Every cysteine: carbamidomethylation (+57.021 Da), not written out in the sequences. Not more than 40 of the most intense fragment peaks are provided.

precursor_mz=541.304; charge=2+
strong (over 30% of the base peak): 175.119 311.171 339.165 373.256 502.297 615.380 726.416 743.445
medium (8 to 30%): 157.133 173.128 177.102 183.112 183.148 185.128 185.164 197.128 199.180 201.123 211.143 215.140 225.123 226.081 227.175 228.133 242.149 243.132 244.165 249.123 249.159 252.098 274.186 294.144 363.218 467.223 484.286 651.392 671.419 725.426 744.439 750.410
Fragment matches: y1+ 175.12 | y2+ 274.19 | y3+ 373.26 | y4+ 502.30 | y5+ 615.38 | y6+ 743.45 | b2+ 226.08 | b3+ 339.17 | b4+ 467.22 | y4-H2O+ 484.29 | y6-H2O+ 725.43 | y6-NH3+ 726.42 | y6-H2O++ 363.22 | a3+ 311.17 | int(IE-CO) 215.14 | int(IE-H2O) 225.12 | int(NI) 228.13 | int(IQ) 242.15 | int(IE) 243.13
Peptide call: [-17.0265]-QNIQIEVVR [very high]
Calculated monoisotopic mass: 1080.5928 Da
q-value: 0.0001
Order taken from the database: Q1-N2

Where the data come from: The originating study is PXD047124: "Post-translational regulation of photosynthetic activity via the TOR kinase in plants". Sample from Nicotiana benthamiana. Conditions of this sample: material: leaf; treatment: biotin labelling; extract: streptavidin enrichment of biotinylated proteins. enzyme=trypsin. Precursors were fragmented using HCD; instrument: Q Exactive.